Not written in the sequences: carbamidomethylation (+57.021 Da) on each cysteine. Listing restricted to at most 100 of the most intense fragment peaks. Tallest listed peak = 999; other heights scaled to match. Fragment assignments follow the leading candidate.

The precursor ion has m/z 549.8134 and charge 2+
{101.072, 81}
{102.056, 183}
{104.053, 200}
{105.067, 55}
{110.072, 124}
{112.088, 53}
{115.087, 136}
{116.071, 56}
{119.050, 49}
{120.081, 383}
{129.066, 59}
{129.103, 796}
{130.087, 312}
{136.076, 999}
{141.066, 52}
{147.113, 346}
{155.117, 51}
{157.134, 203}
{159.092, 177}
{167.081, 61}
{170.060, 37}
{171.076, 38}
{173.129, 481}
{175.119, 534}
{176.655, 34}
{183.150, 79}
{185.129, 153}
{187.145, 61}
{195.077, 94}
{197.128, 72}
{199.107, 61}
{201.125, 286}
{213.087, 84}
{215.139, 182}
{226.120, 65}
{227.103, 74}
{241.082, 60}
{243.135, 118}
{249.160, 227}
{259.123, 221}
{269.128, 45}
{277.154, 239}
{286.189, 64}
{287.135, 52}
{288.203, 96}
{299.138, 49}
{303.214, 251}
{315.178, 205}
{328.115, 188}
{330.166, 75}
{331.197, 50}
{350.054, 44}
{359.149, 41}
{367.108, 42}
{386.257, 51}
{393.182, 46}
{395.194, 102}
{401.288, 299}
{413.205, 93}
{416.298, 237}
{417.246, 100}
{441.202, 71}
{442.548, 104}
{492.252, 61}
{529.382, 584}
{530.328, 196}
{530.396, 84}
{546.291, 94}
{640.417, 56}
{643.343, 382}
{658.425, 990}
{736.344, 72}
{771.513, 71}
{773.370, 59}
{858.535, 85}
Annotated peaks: {"y1 +K": 147.113, "y2 +R": 303.214, "y3 +I": 416.298, "y4 +L": 529.382, "y5 +E": 658.425, "y6 +L": 771.513, "y6 2+": 386.257, "y7 +S": 858.535, "b2 +[Gln->pyro-Glu]-QE": 241.082, "b3 +S": 328.115, "b4 +L": 441.202, "y1-H2O": 129.103, "y1-NH3": 130.087, "y2-NH3": 286.189, "y5-H2O": 640.417, "a2": 213.087, "a4": 413.205, "internal-ESL": 330.166, "imm(Q)": 101.072, "imm(E)": 102.056, "imm(R-NH3)": 112.088}
Match: [Gln->pyro-Glu]-QESLELIRK (0.99)
PTMs: cyclisation to pyroglutamate on the N-terminus; Elemental formula: C48H83N13O16; Matched intensity: 38%; Cleavages seen: 7 of 8; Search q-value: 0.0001; Protein: Complement C3 (C3, Q2UVX4); Protein positions: 1042-1050; Order taken from the database: Q1-E2

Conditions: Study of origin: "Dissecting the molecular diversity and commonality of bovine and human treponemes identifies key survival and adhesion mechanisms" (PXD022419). Sample details: organism: Treponema sp. T19; material: cell pellet. The sample was digested using trypsin. Acquisition was done on Q Exactive.